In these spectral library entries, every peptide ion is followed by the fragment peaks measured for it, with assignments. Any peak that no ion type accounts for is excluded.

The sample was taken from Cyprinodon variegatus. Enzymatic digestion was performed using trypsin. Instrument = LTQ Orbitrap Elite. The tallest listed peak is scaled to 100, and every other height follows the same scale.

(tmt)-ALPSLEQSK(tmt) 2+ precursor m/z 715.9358
230.170 90 intact tag
273.212 43 a1
280.166 5 int. LPS-H2O
298.176 5 int. LPS
301.208 100 b1
376.276 13 y1
386.297 26 a2
414.292 45 b2
427.218 9 int. PSLE
463.308 20 y2
555.278 3 int. PSLEQ
570.383 4 a4
574.340 6 y3-NH3
591.366 18 y3
598.376 10 b4
683.466 6 a5
702.394 2 y4-H2O
711.459 7 b5
720.409 13 y4
812.503 2 a6
833.492 7 y5
840.502 9 b6
902.512 1 y6-H2O
920.524 12 y6
968.557 3 b7
1017.577 38 y7
1130.668 3 y8
1430.860 23 precursor
Reliability: firm

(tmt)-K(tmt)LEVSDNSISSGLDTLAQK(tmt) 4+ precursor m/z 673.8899
230.171 23 intact tag
244.158 3 y2-NH3++
376.276 29 y1
415.281 9 b3++
464.816 3 b4++
487.308 3 y2-NH3
504.334 18 y2
508.331 4 b5++
575.371 34 y3
587.428 4 b1
688.456 4 y4
789.506 3 y5
809.952 3 b11++
838.466 3 b12++
1130.688 53 b6
1244.723 45 b7
1303.761 24 a8
1313.747 33 b8-H2O
1331.756 100 b8
1426.828 20 b9-H2O
1444.836 13 b9
1513.861 12 b10-H2O
1531.873 13 b10
1600.895 12 b11-H2O
1657.924 7 b12-H2O
Reliability: firm

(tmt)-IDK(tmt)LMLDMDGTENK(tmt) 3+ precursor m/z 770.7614
230.170 100 intact tag
315.260 10 a1
343.255 6 b1
376.276 15 y1
458.281 29 b2
464.816 20 b4++
473.290 4 y2-NH3
490.319 16 y2
586.878 6 b6++
619.361 9 y3
720.407 3 y4
777.429 23 y5
815.538 13 b3
892.455 9 y6
1023.494 12 y7
1031.666 14 a5
1059.662 34 b5
1138.521 9 y8
1287.773 69 b7
1533.838 19 b9
2310.260 13 precursor
Reliability: firm